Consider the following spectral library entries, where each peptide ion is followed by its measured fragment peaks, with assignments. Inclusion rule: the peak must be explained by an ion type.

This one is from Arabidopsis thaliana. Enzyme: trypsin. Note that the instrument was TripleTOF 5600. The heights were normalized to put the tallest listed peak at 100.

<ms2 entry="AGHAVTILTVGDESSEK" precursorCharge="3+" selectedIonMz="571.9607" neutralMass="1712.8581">
<mass>110.070 258.140 266.126 337.157 425.696 436.229 476.220 519.277 537.288 565.960 579.257 632.358 650.364 694.284 733.300 751.317 763.445 846.482 850.379 864.499 951.425</mass>
<y>5 7 11 18 8 7 5 14 13 6 11 13 27 9 7 100 15 19 18 15 20</y>
<label>"imm. H" "y2-H2O+" "b3+" "b4+" "y8++" "b5+" "y9++" "b6-H2O+" "b6+" "prec-H2O+++" "y5+" "b7-H2O+" "b7+" "y6+" "y7-H2O+" "y7+" "b8+" "b9-H2O+" "y8+" "b9+" "y9+"</label>
</ms2>
Match confidence: very strong